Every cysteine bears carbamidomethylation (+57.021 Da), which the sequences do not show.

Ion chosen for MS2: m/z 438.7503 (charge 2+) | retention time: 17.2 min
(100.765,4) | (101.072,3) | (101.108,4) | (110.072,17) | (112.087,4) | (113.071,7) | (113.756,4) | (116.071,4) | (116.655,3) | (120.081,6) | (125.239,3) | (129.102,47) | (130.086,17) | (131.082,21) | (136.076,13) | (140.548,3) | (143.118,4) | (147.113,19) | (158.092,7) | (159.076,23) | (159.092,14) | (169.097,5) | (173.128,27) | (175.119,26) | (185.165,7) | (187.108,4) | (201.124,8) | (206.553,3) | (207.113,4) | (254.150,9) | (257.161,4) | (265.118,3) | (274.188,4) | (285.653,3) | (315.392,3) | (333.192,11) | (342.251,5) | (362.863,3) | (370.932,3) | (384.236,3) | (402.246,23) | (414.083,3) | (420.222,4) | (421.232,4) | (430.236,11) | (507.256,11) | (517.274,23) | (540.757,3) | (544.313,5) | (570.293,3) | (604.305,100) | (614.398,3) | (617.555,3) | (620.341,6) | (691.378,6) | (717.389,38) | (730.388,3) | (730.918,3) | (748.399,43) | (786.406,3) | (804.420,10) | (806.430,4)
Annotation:
m/z 147.113: y1 +K
m/z 333.192: y2 +W
m/z 420.222: y3 +S
m/z 507.256: y4 +S
m/z 620.341: y5 +I
m/z 691.378: y6 +A
m/z 748.399: y7 +G
m/z 257.161: b3 +KGA
m/z 544.313: b6 +ISS
m/z 730.388: b7 +W
m/z 129.102: y1-H2O
m/z 130.086: y1-NH3
m/z 169.097: b2-NH3
m/z 101.108: a1
m/z 430.236: parent-NH3++
m/z 159.092: W immonium
Candidate: KGAISSWK
Certainty: 99%
Mods: none | Chemical formula: C40H65N11O11 | Explained intensity: 31% | Source protein: 2-methylcitrate dehydratase (prpD, O06582) | Location: 233-240 | Neutral mass: 875.486 Da | Stretches of unproven order: none
Likely also present: ASLSDQVR/2 at m/z 438.23, with b2 159.076, y1 175.119, y2 274.188, y3 402.246, y4 517.274, y5 604.305, y6 717.389, y7 804.420

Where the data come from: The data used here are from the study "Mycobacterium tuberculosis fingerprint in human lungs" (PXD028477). The study covers Homo sapiens and Mycobacterium tuberculosis H37Rv. Proof-of-concept study testing whether pulmonary tuberculosis can be diagnosed from exhaled breath condensate (EBC) by detecting Mycobacterium tuberculosis lipids, lipoarabinomannan and proteins. Label-free proteomics compared individual EBCs from smear-positive adult TB patients and culture- or smear-positive children with healthy adults, healthy children and adults with bacterial pneumonia, and followed some children during anti-TB treatment. Experimental condition: material: exhaled breath condensate; extract: total protein, trypsin digest. Peptides were generated by digestion with trypsin. The instrument in this experiment was Q Exactive HF-X.